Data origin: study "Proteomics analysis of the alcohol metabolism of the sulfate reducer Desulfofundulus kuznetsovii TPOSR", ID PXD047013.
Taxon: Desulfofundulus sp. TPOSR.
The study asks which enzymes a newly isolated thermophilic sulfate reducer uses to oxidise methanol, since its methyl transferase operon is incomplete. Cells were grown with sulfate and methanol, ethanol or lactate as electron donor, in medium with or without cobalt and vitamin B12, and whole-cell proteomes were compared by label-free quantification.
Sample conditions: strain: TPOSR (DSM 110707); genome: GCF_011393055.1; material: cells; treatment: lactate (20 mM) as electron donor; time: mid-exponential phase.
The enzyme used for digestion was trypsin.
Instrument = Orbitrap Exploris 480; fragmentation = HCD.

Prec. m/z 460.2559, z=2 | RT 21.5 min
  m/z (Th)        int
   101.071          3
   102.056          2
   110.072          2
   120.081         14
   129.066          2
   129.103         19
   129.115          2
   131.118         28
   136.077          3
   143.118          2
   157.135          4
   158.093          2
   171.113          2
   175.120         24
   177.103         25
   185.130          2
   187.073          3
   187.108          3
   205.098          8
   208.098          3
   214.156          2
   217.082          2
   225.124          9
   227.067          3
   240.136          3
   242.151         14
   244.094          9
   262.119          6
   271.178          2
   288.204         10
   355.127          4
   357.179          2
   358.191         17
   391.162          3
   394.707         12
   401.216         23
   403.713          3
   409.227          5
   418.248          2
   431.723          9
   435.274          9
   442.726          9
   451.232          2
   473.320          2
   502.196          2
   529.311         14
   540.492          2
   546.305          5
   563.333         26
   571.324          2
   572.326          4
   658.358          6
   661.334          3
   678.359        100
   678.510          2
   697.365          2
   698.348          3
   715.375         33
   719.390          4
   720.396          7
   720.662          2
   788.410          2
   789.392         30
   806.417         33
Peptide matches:
#1 LQDQFLR (confident)
PTMs: none
Formula: C41H66N12O12
Monoisotopic mass: 918.4923 Da
Bonds covered: 6 of 6
Precursor neutral mass: 918.497 Da
Explained peaks: 175.120 [y1]; 288.204 [y2]; 435.274 [y3]; 563.333 [y4]; 678.359 [y5]; 806.417 [y6]; 403.713 [y6²⁺]; 242.151 [b2]; 357.179 [b3]; 158.093 [y1-NH3]; 271.178 [y2-NH3]; 418.248 [y3-NH3]; 546.305 [y4-NH3]; 661.334 [y5-NH3]; 788.410 [y6-H2O]; 789.392 [y6-NH3]; 394.707 [y6-H2O²⁺]; 225.124 [b2-NH3]; 214.156 [a2]; 244.094 [int QD]; 391.162 [int DQF]; 101.071 [imm Q]; 120.081 [imm F]; 129.115 [imm R]